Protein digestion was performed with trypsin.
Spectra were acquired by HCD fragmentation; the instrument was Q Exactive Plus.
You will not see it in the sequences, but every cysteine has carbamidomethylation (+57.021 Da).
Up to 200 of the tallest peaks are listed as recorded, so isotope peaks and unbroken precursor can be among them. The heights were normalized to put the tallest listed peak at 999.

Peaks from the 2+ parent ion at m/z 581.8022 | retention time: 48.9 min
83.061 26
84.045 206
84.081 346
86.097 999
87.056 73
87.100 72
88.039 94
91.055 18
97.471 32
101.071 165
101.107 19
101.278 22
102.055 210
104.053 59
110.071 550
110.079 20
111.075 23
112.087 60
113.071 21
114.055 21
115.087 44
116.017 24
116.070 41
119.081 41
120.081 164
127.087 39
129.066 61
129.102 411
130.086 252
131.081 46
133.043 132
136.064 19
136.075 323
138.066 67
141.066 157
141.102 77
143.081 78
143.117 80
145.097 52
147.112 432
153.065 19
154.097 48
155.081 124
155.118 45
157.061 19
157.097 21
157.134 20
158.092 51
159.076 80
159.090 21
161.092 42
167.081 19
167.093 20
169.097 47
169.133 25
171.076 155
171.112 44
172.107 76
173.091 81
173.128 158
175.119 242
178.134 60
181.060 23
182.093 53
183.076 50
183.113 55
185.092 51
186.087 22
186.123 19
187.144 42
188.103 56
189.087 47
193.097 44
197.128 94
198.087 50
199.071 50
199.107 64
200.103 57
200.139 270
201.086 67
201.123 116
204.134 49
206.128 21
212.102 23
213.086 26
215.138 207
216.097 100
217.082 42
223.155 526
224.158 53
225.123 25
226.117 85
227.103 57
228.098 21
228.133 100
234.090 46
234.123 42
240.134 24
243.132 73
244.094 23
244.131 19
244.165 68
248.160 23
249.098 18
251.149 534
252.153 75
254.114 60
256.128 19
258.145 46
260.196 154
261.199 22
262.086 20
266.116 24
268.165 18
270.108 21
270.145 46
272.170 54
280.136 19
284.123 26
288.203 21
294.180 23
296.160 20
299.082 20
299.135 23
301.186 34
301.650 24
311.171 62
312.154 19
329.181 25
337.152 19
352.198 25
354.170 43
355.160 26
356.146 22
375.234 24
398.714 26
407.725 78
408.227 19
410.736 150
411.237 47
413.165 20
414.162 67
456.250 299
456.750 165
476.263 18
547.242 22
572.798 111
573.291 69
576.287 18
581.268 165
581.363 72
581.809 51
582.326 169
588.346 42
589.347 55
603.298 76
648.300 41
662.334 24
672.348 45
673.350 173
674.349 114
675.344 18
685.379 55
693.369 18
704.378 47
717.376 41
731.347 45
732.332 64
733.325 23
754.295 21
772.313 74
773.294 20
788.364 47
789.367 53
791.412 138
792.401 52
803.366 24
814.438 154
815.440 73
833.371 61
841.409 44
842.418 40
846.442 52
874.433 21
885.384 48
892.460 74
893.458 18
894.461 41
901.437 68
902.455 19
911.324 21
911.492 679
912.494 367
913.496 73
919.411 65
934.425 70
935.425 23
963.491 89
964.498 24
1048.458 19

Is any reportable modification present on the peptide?
None.

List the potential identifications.
QAATSDSELLK
Match probability: 0.99

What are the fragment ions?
[(84.045, "immonium E-H2O"), (84.081, "immonium K-NH3"), (86.097, "immonium L/I"), (87.100, "immonium L/I M+1"), (88.039, "immonium D"), (101.071, "a(1)"), (101.107, "immonium K"), (102.055, "immonium E"), (129.102, "y(1)-H2O"), (130.086, "y(1)-NH3"), (147.112, "y(1)"), (172.107, "a(2)"), (182.093, "b(2)-H2O"), (183.076, "b(2)-NH3"), (200.103, "b(2)"), (254.114, "b(3)-NH3"), (260.196, "y(2)"), (261.199, "y(2) M+1"), (355.160, "b(4)-NH3"), (572.798, "precursor-H2O^2+"), (573.291, "precursor-NH3^2+"), (589.347, "y(5)"), (704.378, "y(6)"), (772.313, "b(8)-H2O"), (773.294, "b(8)-NH3"), (791.412, "y(7)"), (885.384, "b(9)-H2O"), (892.460, "y(8)"), (893.458, "y(8) M+1"), (963.491, "y(9)"), (964.498, "y(9) M+1")]

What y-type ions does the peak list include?
y1, y2, y5, y6, y7, y8 and y9.